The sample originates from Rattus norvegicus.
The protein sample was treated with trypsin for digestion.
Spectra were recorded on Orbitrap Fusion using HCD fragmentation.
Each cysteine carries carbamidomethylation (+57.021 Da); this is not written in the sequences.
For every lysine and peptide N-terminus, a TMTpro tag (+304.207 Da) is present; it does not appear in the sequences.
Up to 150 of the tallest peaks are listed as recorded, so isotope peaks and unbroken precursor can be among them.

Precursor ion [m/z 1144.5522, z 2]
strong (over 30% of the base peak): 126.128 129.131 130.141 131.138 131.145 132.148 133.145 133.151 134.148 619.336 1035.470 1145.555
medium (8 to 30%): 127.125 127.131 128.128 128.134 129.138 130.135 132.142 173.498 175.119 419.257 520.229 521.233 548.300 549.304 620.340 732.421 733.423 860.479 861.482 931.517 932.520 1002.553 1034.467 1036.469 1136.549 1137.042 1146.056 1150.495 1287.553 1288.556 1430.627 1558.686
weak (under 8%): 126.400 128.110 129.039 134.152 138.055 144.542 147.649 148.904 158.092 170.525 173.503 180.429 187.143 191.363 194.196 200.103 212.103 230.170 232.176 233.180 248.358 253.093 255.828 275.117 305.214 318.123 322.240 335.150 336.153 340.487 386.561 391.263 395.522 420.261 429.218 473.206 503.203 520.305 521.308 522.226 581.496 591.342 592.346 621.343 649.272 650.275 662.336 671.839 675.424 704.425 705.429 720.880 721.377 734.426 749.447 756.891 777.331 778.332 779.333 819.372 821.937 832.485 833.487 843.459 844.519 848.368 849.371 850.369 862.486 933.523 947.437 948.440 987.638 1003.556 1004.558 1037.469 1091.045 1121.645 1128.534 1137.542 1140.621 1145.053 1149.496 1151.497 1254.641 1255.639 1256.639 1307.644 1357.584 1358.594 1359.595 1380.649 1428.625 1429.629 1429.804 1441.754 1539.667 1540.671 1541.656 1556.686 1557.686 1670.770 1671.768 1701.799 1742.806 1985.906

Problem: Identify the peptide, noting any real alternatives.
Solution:
1. NEAIQAAHDSVAQEGQCR, 99%

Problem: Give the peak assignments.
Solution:
126.128  reporter ion
127.125  reporter ion
127.131  reporter ion
128.128  reporter ion
128.134  reporter ion
129.131  reporter ion
129.138  reporter ion
130.135  reporter ion
130.141  reporter ion
131.138  reporter ion
131.145  reporter ion
132.142  reporter ion
132.148  reporter ion
133.145  reporter ion
133.151  reporter ion
134.148  reporter ion
134.152  reporter ion
158.092  y1-NH3
175.119  y1
200.103  internal-QA
253.093  internal-HD
305.214  cleaved tag
318.123  y2-NH3
335.150  y2
391.263  a1
419.257  b1
420.261  b1 iso1
503.203  y4-NH3
520.229  y4
520.305  a2
521.233  y4 iso1
521.308  a2 iso1
548.300  b2
549.304  b2 iso1
591.342  a3
592.346  a3 iso1
619.336  b3
620.340  b3 iso1
621.343  b3 iso2
649.272  y5
650.275  y5 iso1
662.336  b10-H2O^2
704.425  a4
705.429  a4 iso1
720.880  b11^2
721.377  b11^2 iso1
732.421  b4
733.423  b4 iso1
734.426  b4 iso2
777.331  y6
778.332  y6 iso1
779.333  y6 iso2
832.485  a5
833.487  a5 iso1
843.459  b5-NH3
848.368  y7
849.371  y7 iso1
850.369  y7 iso2
860.479  b5
861.482  b5 iso1
862.486  b5 iso2
931.517  b6
932.520  b6 iso1
933.523  b6 iso2
947.437  y8
948.440  y8 iso1
1002.553  b7
1003.556  b7 iso1
1004.558  b7 iso2
1034.467  y9
1149.496  y10
1150.495  y10 iso1
1151.497  y10 iso2
1254.641  b9
1255.639  b9 iso1
1256.639  b9 iso2
1357.584  y12
1428.625  y13
1539.667  y14-NH3
1540.671  y14-NH3 iso1
1556.686  y14

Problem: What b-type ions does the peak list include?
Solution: b1, b2, b3, b4, b5, b6, b7, b9 and b11.